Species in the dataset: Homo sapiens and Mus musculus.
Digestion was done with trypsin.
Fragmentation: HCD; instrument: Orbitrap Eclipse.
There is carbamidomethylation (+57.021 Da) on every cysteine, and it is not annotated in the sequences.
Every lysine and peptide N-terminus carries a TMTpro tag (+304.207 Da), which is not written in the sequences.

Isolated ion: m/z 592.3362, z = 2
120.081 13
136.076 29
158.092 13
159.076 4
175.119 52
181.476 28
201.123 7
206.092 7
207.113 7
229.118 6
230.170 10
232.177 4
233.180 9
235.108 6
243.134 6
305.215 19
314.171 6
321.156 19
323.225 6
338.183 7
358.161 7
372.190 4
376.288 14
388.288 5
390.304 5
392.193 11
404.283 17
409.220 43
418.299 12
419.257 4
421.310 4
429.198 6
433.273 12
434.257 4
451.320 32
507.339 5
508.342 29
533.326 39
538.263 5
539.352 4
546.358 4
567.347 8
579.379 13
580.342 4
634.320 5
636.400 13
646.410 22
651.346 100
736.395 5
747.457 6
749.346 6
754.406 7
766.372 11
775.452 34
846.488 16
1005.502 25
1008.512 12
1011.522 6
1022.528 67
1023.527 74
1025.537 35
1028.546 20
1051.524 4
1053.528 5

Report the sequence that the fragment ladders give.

Charge 2+ and m/z 592.3362 put the neutral mass of the precursor at 1182.658 Da.

Stepping through the y ions from the C-terminus, beginning from water plus a proton (19.018):
y1 175.119: +156.101 = R
y2 338.183: +163.064 = Y
y3 409.220: +71.037 = A
y4 538.263: +129.043 = E
y5 651.346: +113.083 = L/I
y6 766.372: +115.026 = D
MH+ - last y ion: 417.29 = L/I with the terminal +304.21

b fragments, read from the N-terminus, starting with one proton (1.007):
b1 418.299: +417.292 = L/I with the terminal +304.21
b2 533.326: +115.027 = D
b3 646.410: +113.084 = L/I
b4 775.452: +129.042 = E
b5 846.488: +71.036 = A
Gap between the last b ion and the whole peptide (MH+, less water): 319.17 = a gap that may be R + Y (this step gives no order)

Result: LDLEAYR, 1182.657 Da (calculated). Note that the steps do not separate L from I.

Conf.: secure, 99%
What each peak is: y5 651.35, y1 175.12, y3 409.22, b2 533.33, b4 775.45, Imm-Y 136.08, b3 646.41, y2-NH3 321.16, intact tag 305.22, b5 846.49, y1-NH3 158.09, b1 418.30, y3-NH3 392.19, y6 766.37, AY-CO internal 207.11, y2 338.18, DLE internal 358.16, DL-CO internal 201.12, y6-NH3 749.35, DL internal 229.12, a4 747.46, LE internal 243.13, LEA internal 314.17, DLEA internal 429.20, AY internal 235.11, y4 538.26, a1 390.30, y5-NH3 634.32